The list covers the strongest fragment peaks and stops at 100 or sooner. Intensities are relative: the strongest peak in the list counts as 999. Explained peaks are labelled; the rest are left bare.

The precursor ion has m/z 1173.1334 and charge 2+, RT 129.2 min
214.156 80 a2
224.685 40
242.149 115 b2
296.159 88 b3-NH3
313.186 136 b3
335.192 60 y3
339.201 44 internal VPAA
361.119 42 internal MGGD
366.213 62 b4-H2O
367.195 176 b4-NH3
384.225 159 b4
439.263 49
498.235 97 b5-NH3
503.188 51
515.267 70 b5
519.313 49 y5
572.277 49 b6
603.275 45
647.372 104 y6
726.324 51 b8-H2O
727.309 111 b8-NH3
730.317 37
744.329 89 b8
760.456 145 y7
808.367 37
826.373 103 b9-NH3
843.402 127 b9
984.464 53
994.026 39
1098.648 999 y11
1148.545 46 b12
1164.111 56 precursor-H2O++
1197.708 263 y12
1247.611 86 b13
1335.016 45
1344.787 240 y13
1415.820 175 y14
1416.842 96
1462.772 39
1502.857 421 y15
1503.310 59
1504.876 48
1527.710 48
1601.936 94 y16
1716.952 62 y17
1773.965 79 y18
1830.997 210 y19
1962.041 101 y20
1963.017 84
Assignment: QIAAMGGDVSAFVPAAVLQALTSK, near certain, 99%
Modifications: none; Molecular formula: C104H173N27O32S; Monoisotopic mass: 2344.2461 Da; Matched intensity: 86%; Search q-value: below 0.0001; Precursor neutral mass: 2344.252 Da; Residues whose order the peaks leave open: Q1-I2, P14-V17, A20-L21, T22-K24

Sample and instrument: Proteolysis: trypsin. The measurements used Orbitrap Exploris 480 as the mass spectrometer and HCD for fragmentation.